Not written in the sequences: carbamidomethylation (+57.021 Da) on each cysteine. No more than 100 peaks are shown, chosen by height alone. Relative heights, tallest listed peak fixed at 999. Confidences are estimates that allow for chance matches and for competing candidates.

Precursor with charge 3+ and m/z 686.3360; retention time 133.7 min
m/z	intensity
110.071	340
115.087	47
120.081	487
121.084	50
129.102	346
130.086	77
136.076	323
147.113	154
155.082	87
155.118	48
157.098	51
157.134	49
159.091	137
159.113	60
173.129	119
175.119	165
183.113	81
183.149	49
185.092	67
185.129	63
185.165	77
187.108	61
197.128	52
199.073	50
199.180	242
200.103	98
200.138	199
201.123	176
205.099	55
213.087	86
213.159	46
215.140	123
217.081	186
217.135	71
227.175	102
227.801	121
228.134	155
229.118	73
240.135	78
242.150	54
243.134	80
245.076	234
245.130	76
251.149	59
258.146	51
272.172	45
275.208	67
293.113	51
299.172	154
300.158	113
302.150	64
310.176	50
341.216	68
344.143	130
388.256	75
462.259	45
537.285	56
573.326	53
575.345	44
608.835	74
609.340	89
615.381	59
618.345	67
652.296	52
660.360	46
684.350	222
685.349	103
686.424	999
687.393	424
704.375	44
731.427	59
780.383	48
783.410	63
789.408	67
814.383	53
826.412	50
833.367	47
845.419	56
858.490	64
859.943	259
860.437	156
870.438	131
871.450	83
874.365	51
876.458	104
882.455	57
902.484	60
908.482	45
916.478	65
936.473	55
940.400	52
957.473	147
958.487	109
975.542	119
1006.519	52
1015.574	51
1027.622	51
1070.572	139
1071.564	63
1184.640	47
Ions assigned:
120.081	immonium F
121.084	immonium F M+1
175.119	y1
217.081	a2
245.076	b2
341.216	int. NLL
344.143	b3
537.285	y4
684.350	y5
685.349	y5 M+1
783.410	y6
870.438	y7
871.450	y7 M+1
874.365	b8
957.473	y8
1070.572	y9
Best match: DEVMGDNLLLSSVFQFSR, almost certain
Modifications: none | Elemental formula: C90H141N23O30S | Theoretical neutral mass: 2055.9935 Da | Precursor mass error: -3.6 ppm | Protein match: Centrosomal protein of 170 kDa (Cep170, Q6A065) | Stretches of unproven order: D1-E2, M4-L8, Q15-S17

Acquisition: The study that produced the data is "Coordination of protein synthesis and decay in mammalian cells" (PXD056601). Species of origin: Mus musculus. Proteolytic enzyme: trypsin. Measured on Orbitrap Exploris 480 (HCD).